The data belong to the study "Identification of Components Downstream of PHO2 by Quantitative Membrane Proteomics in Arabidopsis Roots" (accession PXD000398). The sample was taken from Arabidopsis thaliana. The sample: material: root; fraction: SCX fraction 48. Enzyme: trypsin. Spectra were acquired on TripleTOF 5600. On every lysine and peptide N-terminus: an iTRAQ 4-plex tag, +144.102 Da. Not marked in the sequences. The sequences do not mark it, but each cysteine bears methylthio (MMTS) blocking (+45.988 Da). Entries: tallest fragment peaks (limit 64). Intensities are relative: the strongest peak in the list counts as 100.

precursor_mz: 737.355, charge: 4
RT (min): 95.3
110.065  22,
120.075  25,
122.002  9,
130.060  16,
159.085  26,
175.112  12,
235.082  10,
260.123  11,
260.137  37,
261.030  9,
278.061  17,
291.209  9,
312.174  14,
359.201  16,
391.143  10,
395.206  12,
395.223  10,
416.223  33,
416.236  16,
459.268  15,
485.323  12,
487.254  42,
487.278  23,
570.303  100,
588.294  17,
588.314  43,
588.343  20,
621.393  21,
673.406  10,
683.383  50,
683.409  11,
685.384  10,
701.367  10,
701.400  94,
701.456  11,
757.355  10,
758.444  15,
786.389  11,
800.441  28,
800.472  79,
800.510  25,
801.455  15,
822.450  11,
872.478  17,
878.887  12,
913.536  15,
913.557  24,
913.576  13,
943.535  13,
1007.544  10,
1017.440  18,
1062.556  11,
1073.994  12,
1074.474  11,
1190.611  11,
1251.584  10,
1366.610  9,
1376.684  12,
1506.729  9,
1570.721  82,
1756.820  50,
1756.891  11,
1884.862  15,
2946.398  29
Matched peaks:
260.137 → b1
312.174 → y2
359.201 → b2
416.223 → b3
459.268 → a4
487.254 → b4
570.303 → b5-H2O
588.314 → b5
673.406 → a6
683.383 → b6-H2O
685.384 → y5
701.400 → b6
757.355 → y12^2
758.444 → y6-CH4SO
800.472 → b7
822.450 → y6
878.887 → y14^2
913.557 → b8
1007.544 → y8
1017.440 → y16^2
1062.556 → b9
1190.611 → b10
1251.584 → y10
1366.610 → y11
1376.684 → b11
1570.721 → y13
1756.820 → y14
1884.862 → y15
2946.398 → precursor
Interpretation: DVGATLVICQWGFDDEANHLLM(ox)HR
Confidence: 99%
Chemical formula: C125[13C]3H196N35[15N]O38S3; Explained intensity: 63%; Bond coverage: 18 of 23; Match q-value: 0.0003; Measured neutral mass: 2945.391 Da